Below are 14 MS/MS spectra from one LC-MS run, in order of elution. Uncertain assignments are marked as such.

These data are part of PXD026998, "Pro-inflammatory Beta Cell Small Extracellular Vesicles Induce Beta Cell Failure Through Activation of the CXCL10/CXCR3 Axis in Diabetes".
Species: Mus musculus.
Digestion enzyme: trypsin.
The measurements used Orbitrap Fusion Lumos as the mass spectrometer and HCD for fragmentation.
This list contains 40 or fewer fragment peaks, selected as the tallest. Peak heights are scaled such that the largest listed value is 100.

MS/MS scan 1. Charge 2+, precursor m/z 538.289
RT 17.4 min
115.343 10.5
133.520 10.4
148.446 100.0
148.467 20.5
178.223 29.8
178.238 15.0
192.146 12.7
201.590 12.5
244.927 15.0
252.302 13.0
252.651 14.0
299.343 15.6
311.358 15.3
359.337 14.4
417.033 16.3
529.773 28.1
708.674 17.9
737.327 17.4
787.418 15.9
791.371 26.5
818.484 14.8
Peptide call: KRPFEENR, toss-up
Annotated peaks:
p-NH3^2 529.773
b6 787.418
y6 791.371

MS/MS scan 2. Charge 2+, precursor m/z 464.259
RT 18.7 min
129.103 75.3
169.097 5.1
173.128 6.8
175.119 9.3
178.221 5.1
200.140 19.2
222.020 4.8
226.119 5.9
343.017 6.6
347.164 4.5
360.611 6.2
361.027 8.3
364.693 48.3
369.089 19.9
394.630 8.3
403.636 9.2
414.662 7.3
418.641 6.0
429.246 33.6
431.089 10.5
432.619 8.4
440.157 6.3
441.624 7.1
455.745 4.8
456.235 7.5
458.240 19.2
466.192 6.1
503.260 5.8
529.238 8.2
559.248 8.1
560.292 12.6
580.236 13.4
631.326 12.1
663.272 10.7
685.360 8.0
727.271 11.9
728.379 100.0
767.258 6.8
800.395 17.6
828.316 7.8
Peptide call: AKPAMPQGK, very likely
Monoisotopic mass: 926.5008 Da
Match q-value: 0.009
Protein: ATP-citrate synthase (Acly, Q91V92)
Protein positions: 470-478
Annotated peaks:
y1-H2O 129.103
b2 200.140
y7^2 364.693
y4 429.246
p-NH3^2 455.745
y5 560.292
y6 631.326
y7 728.379
Probably co-isolated: VTM(ox)NMC(cam)R (2+, m/z 464.20): y1 175.119, y3 466.192, y4 580.236, y5 727.271, y6 828.316

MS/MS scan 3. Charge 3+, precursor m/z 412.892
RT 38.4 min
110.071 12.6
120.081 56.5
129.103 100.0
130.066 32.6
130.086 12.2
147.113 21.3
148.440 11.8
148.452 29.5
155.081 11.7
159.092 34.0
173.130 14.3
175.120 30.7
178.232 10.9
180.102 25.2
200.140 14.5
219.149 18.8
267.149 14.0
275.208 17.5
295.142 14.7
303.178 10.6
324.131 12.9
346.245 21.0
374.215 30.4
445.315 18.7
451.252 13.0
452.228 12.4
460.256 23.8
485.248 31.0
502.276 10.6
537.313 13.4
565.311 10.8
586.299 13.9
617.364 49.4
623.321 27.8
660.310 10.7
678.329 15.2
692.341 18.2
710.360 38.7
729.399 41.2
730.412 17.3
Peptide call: no reliable match

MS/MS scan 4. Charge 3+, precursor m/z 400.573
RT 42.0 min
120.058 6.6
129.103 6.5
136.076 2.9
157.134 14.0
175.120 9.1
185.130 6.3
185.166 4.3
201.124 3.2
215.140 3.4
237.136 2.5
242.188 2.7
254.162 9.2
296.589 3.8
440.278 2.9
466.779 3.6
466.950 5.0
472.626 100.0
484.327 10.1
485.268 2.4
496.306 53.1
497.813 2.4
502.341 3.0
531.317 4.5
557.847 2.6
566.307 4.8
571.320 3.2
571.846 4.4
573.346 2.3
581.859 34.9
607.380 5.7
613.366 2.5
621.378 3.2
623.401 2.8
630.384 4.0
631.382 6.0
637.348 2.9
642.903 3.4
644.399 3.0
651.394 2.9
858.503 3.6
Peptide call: VLENIELNKK, very likely
Monoisotopic mass: 1198.6921 Da
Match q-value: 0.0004
Protein: Eukaryotic translation initiation factor 3 subunit L (Eif3l, Q8QZY1)
Protein positions: 293-302
Annotated peaks:
y1-H2O 129.103
a2 185.166
y4-H2O 484.327
y8-H2O^2 485.268
y4 502.341
y5-H2O 613.366
y5 631.382
y7 858.503

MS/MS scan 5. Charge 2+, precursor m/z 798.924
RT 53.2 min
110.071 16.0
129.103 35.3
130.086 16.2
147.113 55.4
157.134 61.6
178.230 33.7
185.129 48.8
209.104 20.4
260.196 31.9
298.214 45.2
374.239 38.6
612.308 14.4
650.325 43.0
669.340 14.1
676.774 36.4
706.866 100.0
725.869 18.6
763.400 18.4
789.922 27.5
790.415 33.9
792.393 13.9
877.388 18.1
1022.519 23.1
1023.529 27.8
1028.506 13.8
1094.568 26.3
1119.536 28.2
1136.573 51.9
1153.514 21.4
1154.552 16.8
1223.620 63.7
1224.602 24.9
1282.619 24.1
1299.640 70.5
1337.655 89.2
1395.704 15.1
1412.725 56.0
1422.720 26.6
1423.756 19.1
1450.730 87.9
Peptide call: AILYNYREAENLK, near certain
Monoisotopic mass: 1595.8308 Da
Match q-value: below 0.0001
Protein: Complement C3 (C3, Q2UVX4)
Protein positions: 848-860
Annotated peaks:
y1-H2O 129.103
y1-NH3 130.086
y1 147.113
a2 157.134
b2 185.129
y2 260.196
b3 298.214
y3 374.239
b10^2 612.308
y10^2 650.325
b11^2 669.340
y11^2 706.866
b12^2 725.869
y12^2 763.400
p-H2O^2 789.922
p-NH3^2 790.415
y8 1022.519
b8 1023.529
b9 1094.568
y9-NH3 1119.536
y9 1136.573
b10 1223.620
y10-NH3 1282.619
y10 1299.640
b11 1337.655
y11-NH3 1395.704
y11 1412.725
b12 1450.730

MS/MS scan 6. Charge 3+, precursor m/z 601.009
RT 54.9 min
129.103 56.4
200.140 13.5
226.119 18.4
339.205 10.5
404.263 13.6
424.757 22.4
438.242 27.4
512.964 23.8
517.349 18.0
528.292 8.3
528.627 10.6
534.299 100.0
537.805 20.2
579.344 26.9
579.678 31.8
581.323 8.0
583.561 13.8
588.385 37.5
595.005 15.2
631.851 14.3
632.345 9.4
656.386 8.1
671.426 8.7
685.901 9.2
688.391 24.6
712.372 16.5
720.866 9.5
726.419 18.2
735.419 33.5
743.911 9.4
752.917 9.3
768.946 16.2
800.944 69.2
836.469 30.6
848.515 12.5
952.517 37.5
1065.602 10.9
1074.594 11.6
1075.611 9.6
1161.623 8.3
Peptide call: not identified
Seems to contain ions of: KAPQLTSPELM(ox)ALTRK (3+, m/z 600.67): b2 200.140, y3 404.263, y4 517.349, y5 588.385, b7 726.419, y6 735.419, y9 1074.594, y10 1161.623

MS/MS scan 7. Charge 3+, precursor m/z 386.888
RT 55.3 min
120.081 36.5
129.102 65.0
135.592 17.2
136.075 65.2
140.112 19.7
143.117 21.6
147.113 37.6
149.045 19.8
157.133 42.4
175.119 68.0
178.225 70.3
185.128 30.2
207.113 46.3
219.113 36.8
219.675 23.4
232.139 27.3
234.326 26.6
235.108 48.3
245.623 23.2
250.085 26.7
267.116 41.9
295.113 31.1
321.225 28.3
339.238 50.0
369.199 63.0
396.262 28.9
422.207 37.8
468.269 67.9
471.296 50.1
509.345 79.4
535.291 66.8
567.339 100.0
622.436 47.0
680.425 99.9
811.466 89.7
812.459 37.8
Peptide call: IAYMLVVHGR, near certain
Monoisotopic mass: 1157.6379 Da
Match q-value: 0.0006
Protein: Xylosyltransferase 2 (Xylt2, Q9EPL0)
Protein positions: 234-243
Annotated peaks:
imm. Y 136.075
a2 157.133
y1 175.119
b2 185.128
y2 232.139
y3 369.199
y4 468.269
y5 567.339
y6 680.425
y7 811.466

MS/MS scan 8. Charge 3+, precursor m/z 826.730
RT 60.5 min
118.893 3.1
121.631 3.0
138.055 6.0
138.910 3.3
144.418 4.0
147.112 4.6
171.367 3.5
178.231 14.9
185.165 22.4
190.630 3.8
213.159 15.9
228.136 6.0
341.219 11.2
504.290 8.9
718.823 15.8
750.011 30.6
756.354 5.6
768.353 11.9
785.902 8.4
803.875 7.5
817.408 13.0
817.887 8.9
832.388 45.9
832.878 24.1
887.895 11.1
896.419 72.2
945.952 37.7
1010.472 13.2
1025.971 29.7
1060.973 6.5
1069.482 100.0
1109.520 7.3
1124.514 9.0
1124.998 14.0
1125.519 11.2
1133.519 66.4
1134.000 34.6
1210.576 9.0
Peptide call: LVQSC(cam)VQGAVGMLRDQNESC(cam)AR, very likely
Monoisotopic mass: 2477.1573 Da
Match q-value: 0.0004
Protein: E3 ubiquitin-protein ligase RNF213 (Rnf213, E9Q555)
Protein positions: 3480-3501
Annotated peaks:
a2 185.165
b2 213.159
internal VQ 228.136
b3 341.219
y12^2 718.823
y13^2 768.353
y14^2 803.875
y15^2 832.388
y16-NH3^2 887.895
y16^2 896.419
y17^2 945.952
y18^2 1025.971
y19-NH3^2 1060.973
y19^2 1069.482
y20-H2O^2 1124.514
y20-NH3^2 1124.998
y20^2 1133.519

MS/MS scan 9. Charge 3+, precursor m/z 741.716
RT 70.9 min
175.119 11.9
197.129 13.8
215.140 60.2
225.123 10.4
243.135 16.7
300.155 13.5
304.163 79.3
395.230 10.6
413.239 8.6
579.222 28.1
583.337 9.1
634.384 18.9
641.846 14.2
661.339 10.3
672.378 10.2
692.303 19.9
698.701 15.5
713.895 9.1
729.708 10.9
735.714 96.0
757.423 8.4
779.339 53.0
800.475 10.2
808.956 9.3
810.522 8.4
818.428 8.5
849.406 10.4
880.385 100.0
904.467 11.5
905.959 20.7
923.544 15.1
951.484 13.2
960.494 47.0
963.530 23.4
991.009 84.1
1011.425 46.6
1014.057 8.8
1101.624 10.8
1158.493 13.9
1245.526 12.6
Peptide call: ELGLIRKPASFMTSIC(cam)DER, near certain
Monoisotopic mass: 2222.1188 Da
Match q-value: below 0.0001
Protein: ATP-citrate synthase (Acly, Q91V92)
Protein positions: 820-838
Annotated peaks:
y1 175.119
a2 215.140
b2-H2O 225.123
b2 243.135
b3 300.155
y2 304.163
b4-H2O 395.230
b4 413.239
y4 579.222
b12^2 672.378
y5 692.303
y18^3 698.701
b13-H2O^2 713.895
p-H2O^3 735.714
b14-H2O^2 757.423
y6 779.339
b7 810.522
y14^2 849.406
y7 880.385
y15^2 905.959
b17-H2O^2 951.484
b17^2 960.494
y17^2 991.009
y8 1011.425
y9 1158.493
y10 1245.526

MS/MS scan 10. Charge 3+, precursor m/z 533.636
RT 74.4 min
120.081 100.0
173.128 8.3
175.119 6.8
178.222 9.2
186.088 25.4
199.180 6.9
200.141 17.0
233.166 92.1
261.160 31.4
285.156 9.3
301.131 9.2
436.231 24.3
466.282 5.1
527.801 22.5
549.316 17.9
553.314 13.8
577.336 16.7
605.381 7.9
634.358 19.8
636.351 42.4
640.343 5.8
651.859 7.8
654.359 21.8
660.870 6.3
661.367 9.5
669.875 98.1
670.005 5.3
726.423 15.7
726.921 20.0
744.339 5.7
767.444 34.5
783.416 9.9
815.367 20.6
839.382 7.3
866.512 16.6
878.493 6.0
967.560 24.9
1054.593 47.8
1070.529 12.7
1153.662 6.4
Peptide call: FLANVSTVLTSKYR, near certain
Monoisotopic mass: 1597.8828 Da
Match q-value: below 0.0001
Protein: Hemoglobin subunit alpha (HBA, P01966)
Protein positions: 129-142
Annotated peaks:
imm. F 120.081
y1 175.119
internal AN 186.088
a2 233.166
b2 261.160
internal ANV 285.156
y3 466.282
y9^2 527.801
y4 553.314
y10^2 577.336
y11^2 634.358
y5-H2O 636.351
y5 654.359
y12-H2O^2 660.870
y12-NH3^2 661.367
y12^2 669.875
y13^2 726.423
y13^2 isotope 726.921
y6 767.444
y7 866.512
y8 967.560
y9 1054.593
y10 1153.662
Probably co-isolated: NLYHSEAFSINFR (3+, m/z 533.27): y3 436.231, y4 549.316, b6 744.339, y6 783.416, b7 815.367, y9 1070.529

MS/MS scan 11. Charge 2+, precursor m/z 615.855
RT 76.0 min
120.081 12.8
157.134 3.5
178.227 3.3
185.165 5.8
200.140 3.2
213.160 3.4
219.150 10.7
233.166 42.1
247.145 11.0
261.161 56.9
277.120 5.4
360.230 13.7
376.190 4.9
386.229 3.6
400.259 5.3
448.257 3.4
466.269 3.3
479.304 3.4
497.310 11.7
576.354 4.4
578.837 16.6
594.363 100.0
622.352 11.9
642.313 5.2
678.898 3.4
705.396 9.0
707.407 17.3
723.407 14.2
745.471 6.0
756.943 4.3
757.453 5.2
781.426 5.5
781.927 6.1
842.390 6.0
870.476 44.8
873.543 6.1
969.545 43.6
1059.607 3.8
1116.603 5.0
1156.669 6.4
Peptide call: IFVFEPPPGVK selected as M+1, very likely
Monoisotopic mass: 1228.6856 Da
Annotated peaks:
imm. F 120.081
internal FV-CO 219.150
a2 233.166
internal FV 247.145
b2 261.161
internal FE 277.120
b3 360.230
internal VFE 376.190
y4 400.259
internal PPPGV 448.257
y5 497.310
y6 594.363
y7-H2O 705.396
y7 723.407
y8 870.476
y9 969.545
y10 1116.603

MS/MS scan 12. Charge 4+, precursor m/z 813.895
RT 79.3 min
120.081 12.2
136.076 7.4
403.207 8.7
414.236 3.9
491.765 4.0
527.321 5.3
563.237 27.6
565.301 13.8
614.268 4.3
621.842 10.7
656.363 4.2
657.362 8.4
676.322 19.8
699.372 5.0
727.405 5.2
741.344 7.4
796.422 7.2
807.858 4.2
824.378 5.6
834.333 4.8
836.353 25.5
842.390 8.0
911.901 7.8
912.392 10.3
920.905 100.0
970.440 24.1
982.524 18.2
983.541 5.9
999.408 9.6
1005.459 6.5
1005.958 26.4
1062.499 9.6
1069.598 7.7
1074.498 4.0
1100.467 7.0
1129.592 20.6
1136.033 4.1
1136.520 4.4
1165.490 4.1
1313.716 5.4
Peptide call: VSVQLEASPAFLAVPEKEQETYC(cam)IC(cam)GNGR, very likely
Monoisotopic mass: 3251.5591 Da
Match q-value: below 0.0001
Protein: Alpha-2-macroglobulin (A2M, Q7SIH1)
Protein positions: 826-854
Annotated peaks:
imm. F 120.081
imm. Y 136.076
y4 403.207
b4 414.236
b5 527.321
y5 563.237
y15^3 614.268
b6 656.363
y6 676.322
b7 727.405
internal PEKEQE 741.344
b8-H2O 796.422
y13^2 807.858
y7 836.353
y15-H2O^2 911.901
y15-NH3^2 912.392
y15^2 920.905
y16^2 970.440
b10 982.524
y17^2 1005.958
y18^2 1062.499
y9 1100.467
b11 1129.592
y19^2 1136.033
b13 1313.716

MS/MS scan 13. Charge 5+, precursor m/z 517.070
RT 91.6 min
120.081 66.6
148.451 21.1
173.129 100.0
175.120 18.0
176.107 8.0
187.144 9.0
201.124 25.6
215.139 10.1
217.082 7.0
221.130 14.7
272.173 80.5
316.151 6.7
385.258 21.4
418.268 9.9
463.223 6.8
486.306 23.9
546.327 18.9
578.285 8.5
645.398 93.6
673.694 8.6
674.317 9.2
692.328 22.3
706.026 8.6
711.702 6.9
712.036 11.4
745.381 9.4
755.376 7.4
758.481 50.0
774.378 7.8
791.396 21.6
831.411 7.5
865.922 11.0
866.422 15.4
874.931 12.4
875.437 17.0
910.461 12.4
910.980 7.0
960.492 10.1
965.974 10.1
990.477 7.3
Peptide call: SLFTDVVAEKDLFHC(cam)VSFTLPR, very likely
Monoisotopic mass: 2580.3046 Da
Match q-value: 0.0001
Protein: Alpha-2-macroglobulin (A2M, Q7SIH1)
Protein positions: 72-93
Annotated peaks:
imm. F 120.081
a2 173.129
y1 175.120
internal TL-CO 187.144
b2 201.124
internal TL 215.139
internal TD 217.082
y2 272.173
internal TDV 316.151
y3 385.258
internal FTDV 463.223
y4 486.306
y18^3 711.702
y18^3 isotope 712.036
y19^3 745.381
y15^2 910.461
b17-H2O^2 965.974

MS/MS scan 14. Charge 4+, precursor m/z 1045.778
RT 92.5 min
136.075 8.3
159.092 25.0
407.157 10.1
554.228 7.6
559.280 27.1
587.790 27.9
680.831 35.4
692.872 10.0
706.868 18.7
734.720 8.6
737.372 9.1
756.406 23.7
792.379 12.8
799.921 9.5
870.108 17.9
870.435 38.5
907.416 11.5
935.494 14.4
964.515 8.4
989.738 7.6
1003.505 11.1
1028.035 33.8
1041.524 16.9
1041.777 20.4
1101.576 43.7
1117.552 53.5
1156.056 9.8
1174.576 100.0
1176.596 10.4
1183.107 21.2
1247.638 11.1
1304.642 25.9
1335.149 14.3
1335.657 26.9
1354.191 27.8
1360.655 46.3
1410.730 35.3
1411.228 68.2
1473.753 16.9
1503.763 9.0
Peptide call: LLLQNTDRFSSHVSGTLGQFYQDVLWGPLDTADDSKR, very likely
Monoisotopic mass: 4179.0661 Da
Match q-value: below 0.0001
Protein: Inter-alpha-trypsin inhibitor heavy chain H4 (ITIH4, Q3T052)
Protein positions: 845-881
Annotated peaks:
imm. Y 136.075
imm. W 159.092
internal YQD 407.157
internal FYQD 554.228
y10^2 559.280
y11^2 587.790
y12^2 680.831
b12^2 706.868
b20^3 734.720
y13^2 737.372
b13^2 756.406
y7 792.379
b14^2 799.921
b23^3 870.108
b16-NH3^2 870.435
y8 907.416
b17^2 935.494
b19^2 1028.035
p-NH3^4 1041.524
p-NH3^4 isotope 1041.777
b20^2 1101.576
y10 1117.552
y20^2 1156.056
y11 1174.576
b21^2 1183.107
b23^2 1304.642
y24^2 1335.149
y24^2 isotope 1335.657
b24^2 1354.191
y12 1360.655
b25^2 1410.730
b25^2 isotope 1411.228
y13 1473.753
b26^2 1503.763